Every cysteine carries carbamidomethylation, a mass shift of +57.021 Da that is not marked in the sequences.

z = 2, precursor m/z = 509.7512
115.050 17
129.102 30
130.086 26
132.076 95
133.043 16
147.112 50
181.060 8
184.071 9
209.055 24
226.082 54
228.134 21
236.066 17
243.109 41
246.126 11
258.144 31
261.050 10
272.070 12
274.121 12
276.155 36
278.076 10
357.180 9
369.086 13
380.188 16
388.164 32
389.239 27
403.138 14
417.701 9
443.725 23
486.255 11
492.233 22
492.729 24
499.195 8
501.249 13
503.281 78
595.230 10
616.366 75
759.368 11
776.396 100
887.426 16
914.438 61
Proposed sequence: NQCINLEK (99%)
PTMs: only the fixed ones
Precursor error: -3.4 ppm
Precursor neutral mass: 1017.488 Da
Residues the ladder does not order: N1-Q2
Peak annotations:
  129.102 y1-H2O
  130.086 y1-NH3
  133.043 immonium C(cam)
  147.112 y1
  226.082 b2-NH3
  228.134 internal IN
  243.109 b2
  246.126 internal CI-CO
  258.144 y2-H2O
  274.121 internal CI
  276.155 y2
  380.188 y6-NH3^2
  388.164 internal CIN
  389.239 y3
  403.138 b3
  443.725 y7-H2O^2
  486.255 y4-NH3
  499.195 b4-NH3
  501.249 internal CINL
  503.281 y4
  616.366 y5
  759.368 y6-NH3
  776.396 y6
  887.426 y7-NH3

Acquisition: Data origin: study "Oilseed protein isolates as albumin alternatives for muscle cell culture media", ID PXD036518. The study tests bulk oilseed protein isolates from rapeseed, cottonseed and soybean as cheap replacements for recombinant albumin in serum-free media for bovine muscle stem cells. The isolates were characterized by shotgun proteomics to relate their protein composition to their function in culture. Sample details: organism: Brassica napus; material: rapeseed protein isolate; extract: alkaline extraction, acid precipitation, soluble at pH 7.2, ultrafiltration 3 kDa. Cleaved with trypsin. The fragmentation method was HCD, and the measurements were made on Orbitrap Exploris 480.